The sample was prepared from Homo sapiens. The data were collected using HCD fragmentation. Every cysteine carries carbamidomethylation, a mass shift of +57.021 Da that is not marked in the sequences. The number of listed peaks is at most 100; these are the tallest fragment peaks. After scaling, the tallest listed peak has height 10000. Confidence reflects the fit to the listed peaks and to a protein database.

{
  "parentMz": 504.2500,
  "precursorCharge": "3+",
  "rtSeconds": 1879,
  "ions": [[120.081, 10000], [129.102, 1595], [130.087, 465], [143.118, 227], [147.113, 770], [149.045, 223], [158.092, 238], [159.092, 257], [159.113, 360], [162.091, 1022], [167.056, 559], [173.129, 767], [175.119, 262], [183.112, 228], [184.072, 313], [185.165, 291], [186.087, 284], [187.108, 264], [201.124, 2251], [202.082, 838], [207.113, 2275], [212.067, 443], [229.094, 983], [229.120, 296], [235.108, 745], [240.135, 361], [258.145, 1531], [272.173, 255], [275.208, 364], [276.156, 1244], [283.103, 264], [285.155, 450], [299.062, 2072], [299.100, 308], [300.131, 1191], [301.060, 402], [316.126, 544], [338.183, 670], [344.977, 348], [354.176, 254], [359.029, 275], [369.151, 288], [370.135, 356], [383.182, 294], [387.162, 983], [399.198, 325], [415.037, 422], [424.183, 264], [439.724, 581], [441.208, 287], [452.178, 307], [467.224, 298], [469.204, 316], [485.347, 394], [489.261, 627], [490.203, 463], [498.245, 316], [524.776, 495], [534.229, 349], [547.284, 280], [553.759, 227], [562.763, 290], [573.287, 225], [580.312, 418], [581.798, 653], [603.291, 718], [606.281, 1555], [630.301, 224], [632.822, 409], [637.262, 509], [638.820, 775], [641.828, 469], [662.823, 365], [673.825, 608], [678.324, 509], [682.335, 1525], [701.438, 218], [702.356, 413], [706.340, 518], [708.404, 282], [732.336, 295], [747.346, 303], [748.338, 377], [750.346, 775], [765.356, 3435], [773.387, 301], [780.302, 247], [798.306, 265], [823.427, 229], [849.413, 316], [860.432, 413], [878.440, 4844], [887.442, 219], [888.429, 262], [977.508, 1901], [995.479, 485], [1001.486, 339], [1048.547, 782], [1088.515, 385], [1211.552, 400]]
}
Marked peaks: 147.113 (y1+) | 276.156 (y2+) | 547.284 (y4+) | 678.324 (y5+) | 765.356 (y6+) | 383.182 (y6++) | 878.440 (y7+) | 439.724 (y7++) | 977.508 (y8+) | 489.261 (y8++) | 1048.547 (y9+) | 524.776 (y9++) | 581.798 (y10++) | 638.820 (y11++) | 682.335 (y12++) | 235.108 (b2+) | 534.229 (b5+) | 129.102 (y1-H2O+) | 130.087 (y1-NH3+) | 258.145 (y2-H2O+) | 747.346 (y6-H2O+) | 860.432 (y7-H2O+) | 573.287 (y10-NH3++) | 630.301 (y11-NH3++) | 207.113 (a2+) | 498.245 (prec-H2O+++) | 158.092 (int. NA-CO) | 173.129 (int. IS-CO) | 183.112 (int. IS-H2O) | 184.072 (int. SN-H2O) | 186.087 (int. NA) | 201.124 (int. IS) | 202.082 (int. SN) | 229.094 (int. NN) | 285.155 (int. NAV) | 300.131 (int. NNA) | 316.126 (int. SNN) | 387.162 (int. SNNA) | 399.198 (int. NNAV) | 120.081 (F immonium)
Match: FSNNAVISMRDEK
Probability: 99%
PTMs: none
Mass error: +2.4 ppm
Explained intensity: 65%
Bonds covered: 11 of 12
Protein match: G protein-activated inward rectifier potassium channel 4 (KCNJ5, P48544)